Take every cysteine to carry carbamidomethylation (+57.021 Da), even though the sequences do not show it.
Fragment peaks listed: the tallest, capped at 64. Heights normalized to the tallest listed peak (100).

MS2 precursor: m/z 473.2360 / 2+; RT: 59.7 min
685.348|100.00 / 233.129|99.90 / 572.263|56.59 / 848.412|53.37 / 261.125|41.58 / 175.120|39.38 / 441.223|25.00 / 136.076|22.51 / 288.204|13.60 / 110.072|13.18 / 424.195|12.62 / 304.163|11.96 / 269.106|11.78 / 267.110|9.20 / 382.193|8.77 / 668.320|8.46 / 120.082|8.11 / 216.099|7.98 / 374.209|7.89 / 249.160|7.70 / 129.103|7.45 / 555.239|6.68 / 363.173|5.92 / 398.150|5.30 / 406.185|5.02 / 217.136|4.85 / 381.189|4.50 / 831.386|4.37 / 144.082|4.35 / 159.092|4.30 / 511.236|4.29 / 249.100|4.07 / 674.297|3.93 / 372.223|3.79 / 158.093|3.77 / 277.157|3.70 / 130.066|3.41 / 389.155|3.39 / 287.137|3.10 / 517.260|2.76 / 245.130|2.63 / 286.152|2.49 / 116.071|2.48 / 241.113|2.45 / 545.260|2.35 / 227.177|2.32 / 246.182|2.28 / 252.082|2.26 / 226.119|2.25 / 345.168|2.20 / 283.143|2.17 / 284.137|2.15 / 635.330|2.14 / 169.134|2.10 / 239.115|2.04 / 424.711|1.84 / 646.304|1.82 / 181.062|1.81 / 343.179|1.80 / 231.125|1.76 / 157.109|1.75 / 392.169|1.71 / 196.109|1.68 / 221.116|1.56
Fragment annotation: 175.120 y1+, 304.163 y2+, 441.223 y3+, 572.263 y4+, 685.348 y5+, 343.179 y5++, 848.412 y6+, 424.711 y6++, 261.125 b2+, 374.209 b3+, 157.109 y1-H2O+, 158.093 y1-NH3+, 286.152 y2-H2O+, 287.137 y2-NH3+, 424.195 y3-NH3+, 555.239 y4-NH3+, 668.320 y5-NH3+, 831.386 y6-NH3+, 233.129 a2+, 239.115 int(HE-CO), 241.113 int(MH-CO), 249.100 int(HE-H2O), 249.160 int(YL-CO), 267.110 int(HE), 269.106 int(MH), 277.157 int(YL), 382.193 int(LMH), 398.150 int(MHE), 511.236 int(LMHE), 545.260 int(YLMH), 110.072 Imm-H, 136.076 Imm-Y
Candidate: PYLMHER - confident
PTMs: none
Formula: C42H64N12O11S
Error: +3.8 ppm
From protein: Beta-glucuronidase (GUSB, P08236)
Location: 290-296
Observed mass: 944.457 Da

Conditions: The sample was prepared from Homo sapiens. Fragmented by HCD.